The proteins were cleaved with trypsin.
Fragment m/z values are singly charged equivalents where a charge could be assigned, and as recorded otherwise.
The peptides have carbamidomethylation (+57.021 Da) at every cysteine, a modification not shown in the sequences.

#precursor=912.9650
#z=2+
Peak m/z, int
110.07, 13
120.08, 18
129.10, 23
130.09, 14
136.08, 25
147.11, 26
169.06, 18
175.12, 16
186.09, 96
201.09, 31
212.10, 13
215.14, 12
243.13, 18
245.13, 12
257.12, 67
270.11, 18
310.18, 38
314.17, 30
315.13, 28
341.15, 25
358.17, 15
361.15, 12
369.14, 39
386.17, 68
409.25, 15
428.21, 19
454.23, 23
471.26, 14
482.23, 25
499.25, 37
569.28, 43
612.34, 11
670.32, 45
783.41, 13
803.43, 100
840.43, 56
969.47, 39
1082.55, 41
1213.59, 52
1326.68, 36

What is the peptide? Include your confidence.
ANAEIIMLEGLTCVYK
Chance of being right: 0.99

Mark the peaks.
m/z 186.09: b2
m/z 386.17: b4
m/z 257.12: b3
m/z 840.43: y7
m/z 1213.59: y10
m/z 670.32: y5
m/z 569.28: y4
m/z 1082.55: y9
m/z 969.47: y8
m/z 369.14: b4-NH3
m/z 310.18: y2
m/z 499.25: b5
m/z 1326.68: y11
m/z 201.09: int AE
m/z 314.17: int AEI
m/z 315.13: int NAE
m/z 147.11: y1
m/z 136.08: imm Y
m/z 482.23: b5-NH3
m/z 129.10: y1-H2O
m/z 428.21: int NAEI
m/z 243.13: int EI
m/z 169.06: b2-NH3
m/z 358.17: a4
m/z 409.25: y3
m/z 471.26: a5
m/z 130.09: y1-NH3
m/z 783.41: y6
m/z 215.14: int LT
m/z 361.15: int TCV
m/z 245.13: int IM
m/z 612.34: b6